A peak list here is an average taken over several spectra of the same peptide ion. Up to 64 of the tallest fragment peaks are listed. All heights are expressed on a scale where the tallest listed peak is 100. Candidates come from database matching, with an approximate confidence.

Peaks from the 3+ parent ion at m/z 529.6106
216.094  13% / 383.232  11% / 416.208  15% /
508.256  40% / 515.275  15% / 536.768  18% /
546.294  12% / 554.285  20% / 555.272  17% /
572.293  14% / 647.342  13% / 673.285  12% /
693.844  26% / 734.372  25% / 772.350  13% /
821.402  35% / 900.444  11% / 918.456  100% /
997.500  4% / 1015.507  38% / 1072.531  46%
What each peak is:
918.456 → y8+
1072.531 → y10+
508.256 → y9++
1015.507 → y9+
821.402 → y7+
693.844 → y13++
734.372 → y6+
554.285 → b6-H2O+
536.768 → y10++
555.272 → b6-NH3+
416.208 → b4+
515.275 → b5+
572.293 → b6+
647.342 → y5+
216.094 → int(TN)
673.285 → int(PSSTYH)
546.294 → y4+
383.232 → y3+
900.444 → y8-H2O+
997.500 → y9-H2O+
Ranking:
* TVTNVGPPSSTYHVK	confident
Mods: none; Formula: C70H111N19O23; Calculated monoisotopic mass: 1585.8100 Da; Cleavages seen: 10 of 14

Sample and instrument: Sample origin: Zea mays. Acquired with CID fragmentation.